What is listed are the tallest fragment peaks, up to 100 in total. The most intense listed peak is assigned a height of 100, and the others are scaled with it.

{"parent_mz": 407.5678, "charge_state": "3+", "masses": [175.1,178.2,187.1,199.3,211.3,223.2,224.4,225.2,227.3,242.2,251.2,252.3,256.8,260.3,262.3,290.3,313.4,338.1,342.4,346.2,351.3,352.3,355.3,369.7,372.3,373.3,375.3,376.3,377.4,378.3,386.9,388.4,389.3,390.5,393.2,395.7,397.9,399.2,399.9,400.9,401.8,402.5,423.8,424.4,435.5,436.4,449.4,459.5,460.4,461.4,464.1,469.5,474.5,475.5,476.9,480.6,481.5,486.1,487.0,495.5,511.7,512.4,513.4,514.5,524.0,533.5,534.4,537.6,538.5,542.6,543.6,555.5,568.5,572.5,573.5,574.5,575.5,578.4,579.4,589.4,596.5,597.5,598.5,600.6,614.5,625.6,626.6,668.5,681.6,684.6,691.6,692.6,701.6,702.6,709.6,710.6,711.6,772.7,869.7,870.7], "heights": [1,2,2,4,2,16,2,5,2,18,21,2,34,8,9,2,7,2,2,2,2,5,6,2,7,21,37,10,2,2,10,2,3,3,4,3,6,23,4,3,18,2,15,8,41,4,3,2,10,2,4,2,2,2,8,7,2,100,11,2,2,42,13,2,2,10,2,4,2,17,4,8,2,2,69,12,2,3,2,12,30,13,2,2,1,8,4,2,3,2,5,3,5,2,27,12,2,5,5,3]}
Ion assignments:
mz,ion
223.2,a2
225.2,b4++
251.2,b2
256.8,y4++
262.3,y2
313.4,y5++
352.3,b3
355.3,b6++
375.3,y3
376.3,y3 isotope
386.9,y6++
401.8,parent-H2O+++
423.8,b7++
435.5,y7++
449.4,b4
480.6,b8++
486.1,y8++
512.4,y4
513.4,y4 isotope
533.5,y9-H2O++
542.6,y9++
578.4,b5-H2O
596.5,b5
597.5,b5 isotope
625.6,y5
626.6,y5 isotope
709.6,b6
710.6,b6 isotope
772.7,y6
869.7,y7
870.7,y7 isotope
Peptide matches:
* HITPFLHLSR: firm, 99%
Modifications: none
Molecular formula: C57H89N17O13
Precursor mass error: -0.8 ppm
Intensity explained: 61%
Bonds covered: 8 of 9
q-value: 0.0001
Order not fixed by the main ion series: S9-R10

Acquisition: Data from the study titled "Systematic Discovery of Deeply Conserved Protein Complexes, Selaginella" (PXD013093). Sample: Selaginella moellendorffii. Sample details: run type: fraction series; material: green tissue; extract: native protein extract, size exclusion chromatography; fraction: SEC fraction 26. enzyme=trypsin. Analysis was carried out on Orbitrap Fusion Lumos. Low-resolution MS/MS; allow 0.5 m/z on fragment masses.